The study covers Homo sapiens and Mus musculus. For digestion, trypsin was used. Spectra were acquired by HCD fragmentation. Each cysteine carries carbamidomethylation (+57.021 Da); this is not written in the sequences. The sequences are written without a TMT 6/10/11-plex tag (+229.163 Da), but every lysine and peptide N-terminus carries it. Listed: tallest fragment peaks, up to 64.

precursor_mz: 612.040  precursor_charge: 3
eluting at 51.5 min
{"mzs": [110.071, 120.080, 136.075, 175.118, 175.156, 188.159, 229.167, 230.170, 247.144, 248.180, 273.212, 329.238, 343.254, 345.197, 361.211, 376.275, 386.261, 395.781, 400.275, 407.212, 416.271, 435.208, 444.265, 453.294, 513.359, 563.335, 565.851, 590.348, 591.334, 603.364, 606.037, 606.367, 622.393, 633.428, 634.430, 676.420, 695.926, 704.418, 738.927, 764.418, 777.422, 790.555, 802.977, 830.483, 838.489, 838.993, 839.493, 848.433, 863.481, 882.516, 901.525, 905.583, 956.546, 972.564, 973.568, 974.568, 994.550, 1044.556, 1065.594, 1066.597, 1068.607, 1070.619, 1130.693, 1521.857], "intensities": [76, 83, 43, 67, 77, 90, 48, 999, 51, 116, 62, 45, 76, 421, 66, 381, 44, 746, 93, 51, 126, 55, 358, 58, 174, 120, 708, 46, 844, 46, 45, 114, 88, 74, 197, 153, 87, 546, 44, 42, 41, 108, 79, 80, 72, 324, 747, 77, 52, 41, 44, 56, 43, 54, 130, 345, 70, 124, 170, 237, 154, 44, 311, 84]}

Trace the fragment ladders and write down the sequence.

The precursor sits at m/z 612.040 with charge 3+, so the neutral mass is 1833.098 Da.

The y ions, taken from the C-terminus, build up from water plus a proton (19.018):
y1 376.275: +357.257 = K(+229.16)
y3 790.555: +414.280 = perhaps G + K(+229.16) (order unknown)
y4 905.583: +115.028 = D
y6 1130.693: +225.110 = perhaps P + Q (order unknown)
Gap between the last y ion and the whole peptide (MH+): 703.41 = a gap (residues unknown)

The b ions, taken from the N-terminus, build up from a proton (1.007):
b1 345.197: +344.190 = D with the terminal +229.16
b2 444.265: +99.068 = V
b3 591.334: +147.069 = F
b4 704.418: +113.084 = L/I
b(n) 1044.556: +340.138 = a gap (residues unknown)
From the final b ion to the whole peptide (MH+ minus water): 771.54 = a gap (residues unknown)

The steps fix DVFL<225.110>D<414.280>K, where a mass stands for residues that they leave open. Each L may be isoleucine.

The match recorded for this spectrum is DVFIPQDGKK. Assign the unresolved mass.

- PQ: calculated 225.111, observed 225.110
- GK(+229.16): calculated 414.279, observed 414.280
The peptide's calculated mass is 1833.097 Da.

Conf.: near certain, 99%
Interpreted peaks: 376.275 = y1 +K, 790.555 = y3 +GK, 395.781 = y3^2+, 905.583 = y4 +D, 453.294 = y4^2+, 1130.693 = y6 +PQ, 565.851 = y6^2+, 622.393 = y7^2+ +I, 695.926 = y8^2+ +F, 345.197 = b1 +D, 444.265 = b2 +V, 591.334 = b3 +F, 704.418 = b4 +I, 1044.556 = b7 +PQD, 416.271 = a2, 563.335 = a3, 676.420 = a4, 606.037 = precursor-H2O^3+, 606.367 = precursor-NH3^3+, 247.144 = int(VF), 120.080 = imm F, 230.170 = intact tag